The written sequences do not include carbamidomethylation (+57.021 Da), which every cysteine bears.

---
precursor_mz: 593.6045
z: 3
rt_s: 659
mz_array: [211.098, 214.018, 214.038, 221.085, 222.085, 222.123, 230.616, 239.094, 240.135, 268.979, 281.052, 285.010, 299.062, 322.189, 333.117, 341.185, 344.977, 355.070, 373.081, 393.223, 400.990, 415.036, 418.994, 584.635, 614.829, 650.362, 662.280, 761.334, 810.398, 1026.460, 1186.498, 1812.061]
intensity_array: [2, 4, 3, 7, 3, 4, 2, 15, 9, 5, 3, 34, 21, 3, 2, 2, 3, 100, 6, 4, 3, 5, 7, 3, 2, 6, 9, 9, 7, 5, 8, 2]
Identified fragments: {"240.135": "b2-H2O", "322.189": "y2", "393.223": "y3", "650.362": "y5", "662.280": "y10^2", "761.334": "y12^2", "810.398": "y6", "1026.460": "y8", "1186.498": "y9"}
Sequence: EKPTHCSECGK[Lactyl]AFR
Certainty: good, 85%
Competing matches: something unlisted (speculative, 15%)
Monoisotopic mass: 1777.7876 Da | Precursor mass error: +2.3 ppm | Bonds covered: 8 of 13 | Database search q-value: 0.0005 | Taxon: Homo sapiens | Precursor neutral mass: 1777.792 Da | Stretches of unproven order: E1-K2, P3-T4, S7-E8, G10-K11, F13-R14

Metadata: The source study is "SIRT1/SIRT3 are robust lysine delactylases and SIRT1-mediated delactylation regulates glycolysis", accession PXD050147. The biological source of the sample is Homo sapiens. The study asks whether the sirtuins SIRT1 and SIRT3 remove lysine lactylation (Kla) and which proteins they target. Proteins from wild-type, SIRT1 knockout and SIRT3 knockout HepG2 cells were digested, and lactylated or acetylated peptides were enriched with pan-specific antibodies and quantified. Conditions of this sample: strain: HepG2; material: cells; health: hepatoblastoma; genotype: SIRT1 knockout; extract: lysine lactylation peptide enrichment (pan anti-Kla). Proteolysis was carried out with trypsin. The mass spectrometer used was Q Exactive HF, with HCD as the fragmentation method.